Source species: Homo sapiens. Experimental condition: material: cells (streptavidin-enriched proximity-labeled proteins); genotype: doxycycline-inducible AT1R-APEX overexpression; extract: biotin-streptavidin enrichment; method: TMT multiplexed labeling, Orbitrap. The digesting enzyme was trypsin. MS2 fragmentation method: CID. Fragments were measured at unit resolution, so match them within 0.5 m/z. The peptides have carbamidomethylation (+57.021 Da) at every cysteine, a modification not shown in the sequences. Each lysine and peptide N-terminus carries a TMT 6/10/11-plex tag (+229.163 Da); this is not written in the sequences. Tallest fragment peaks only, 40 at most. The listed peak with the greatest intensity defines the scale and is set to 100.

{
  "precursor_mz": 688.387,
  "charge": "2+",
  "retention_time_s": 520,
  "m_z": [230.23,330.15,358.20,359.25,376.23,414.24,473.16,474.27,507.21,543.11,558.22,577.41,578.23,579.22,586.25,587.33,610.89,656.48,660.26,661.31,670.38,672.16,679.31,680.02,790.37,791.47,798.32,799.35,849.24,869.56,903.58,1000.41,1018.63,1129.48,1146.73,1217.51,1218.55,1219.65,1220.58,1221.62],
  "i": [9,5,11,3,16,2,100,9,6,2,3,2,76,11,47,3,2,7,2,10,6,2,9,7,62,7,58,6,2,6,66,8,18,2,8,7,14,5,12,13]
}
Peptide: QDLPDAMK [99%]
PTMs: only the fixed ones; Chemical formula: C54[13C]8H104N12[15N]2O18S; Calculated mass: 1374.7583 Da; Matched intensity: 82%; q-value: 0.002; Source protein: ADP-ribosylation factor 6 (ARF6, P62330); Position in protein: 124-131
Identified fragments: 330.15 [a1], 358.20 [b1], 376.23 [y1], 473.16 [b2], 474.27 [b2 13C], 507.21 [y2], 558.22 [a3], 578.23 [y3], 579.22 [y3 13C], 586.25 [b3], 587.33 [b3 13C], 679.31 [p-H2O(2+)], 790.37 [y5], 791.47 [y5 13C], 798.32 [b5], 799.35 [b5 13C], 869.56 [b6], 903.58 [y6], 1000.41 [b7], 1018.63 [y7]